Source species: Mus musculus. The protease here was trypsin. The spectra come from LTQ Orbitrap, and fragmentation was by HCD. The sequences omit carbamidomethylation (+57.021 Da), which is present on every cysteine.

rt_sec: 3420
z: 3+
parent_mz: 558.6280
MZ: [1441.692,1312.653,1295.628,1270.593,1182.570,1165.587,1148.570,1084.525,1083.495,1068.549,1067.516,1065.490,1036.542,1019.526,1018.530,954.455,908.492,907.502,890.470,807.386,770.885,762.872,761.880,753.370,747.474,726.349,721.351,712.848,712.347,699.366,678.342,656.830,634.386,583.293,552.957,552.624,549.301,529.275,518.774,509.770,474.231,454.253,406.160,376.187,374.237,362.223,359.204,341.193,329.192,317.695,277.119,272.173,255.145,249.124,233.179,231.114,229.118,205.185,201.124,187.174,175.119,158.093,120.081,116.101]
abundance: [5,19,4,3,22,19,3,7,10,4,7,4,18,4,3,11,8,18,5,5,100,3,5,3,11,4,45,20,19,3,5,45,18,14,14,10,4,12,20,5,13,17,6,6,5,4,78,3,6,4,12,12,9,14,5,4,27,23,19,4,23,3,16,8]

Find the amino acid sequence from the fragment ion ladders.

The precursor ion (m/z 558.6280, charge 3+) has a neutral mass of 1672.862 Da.

y ions, from the C-terminus, starting at water plus a proton (19.018):
y1 175.119: +156.101 = R
y2 272.173: +97.054 = P
y3 359.204: +87.031 = S
y4 474.231: +115.027 = D
y5 634.386: +160.155 = K(+32.06)
y6 747.474: +113.088 = L/I
y7 907.502: +160.028 = C(+57.02)
y8 1036.542: +129.040 = E
y9 1165.587: +129.045 = E
y10 1312.653: +147.066 = F
y11 1441.692: +129.039 = E
The last y ion falls 232.18 short of MH+, which corresponds to residues not identified by this step

b series read N-terminus first; origin at a proton (1.007):
b(n) 233.179: +232.172 = residues not identified by this step
b(n) 362.223: +129.044 = E

Result: <gap 232.172>EFEECLK[+32.0564]DSPR, incomplete where a mass is shown. Read L as L or I.

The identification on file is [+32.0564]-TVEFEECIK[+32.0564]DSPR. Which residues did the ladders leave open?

[+32.0564]-TV accounts for the 232.172 gap (calc. 232.172).
Peptide mass: 1672.858 Da (calculated).

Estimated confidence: probable, 90%
Assignments: Imm-F = 120.081 | y1-NH3 = 158.093 | y1 = 175.119 | int(VE-CO) = 201.124 | a2 = 205.185 | int(VE) = 229.118 | b2 = 233.179 | int(EF-CO) = 249.124 | y2-NH3 = 255.145 | y2 = 272.173 | int(EF) = 277.119 | y5(2+) = 317.695 | y3-H2O = 341.193 | y3 = 359.204 | b3 = 362.223 | y6(2+) = 374.237 | int(VEF) = 376.187 | int(EFE) = 406.160 | y7(2+) = 454.253 | y4 = 474.231 | y8-H2O(2+) = 509.770 | y8(2+) = 518.774 | int(CIK[+32.0564]D) = 549.301 | parent-H2O(3+) = 552.624 | parent-NH3(3+) = 552.957 | y9(2+) = 583.293 | y5 = 634.386 | y10(2+) = 656.830 | y11-H2O(2+) = 712.347 | y11-H2O(2+) isotope = 712.848 | y11(2+) = 721.351 | y6 = 747.474 | y12-H2O(2+) = 761.880 | y12(2+) = 770.885 | y7-NH3 = 890.470 | y7 = 907.502 | y8-H2O = 1018.530 | y8-H2O isotope = 1019.526 | y8 = 1036.542 | y9 = 1165.587 | y10-NH3 = 1295.628 | y10 = 1312.653 | y11 = 1441.692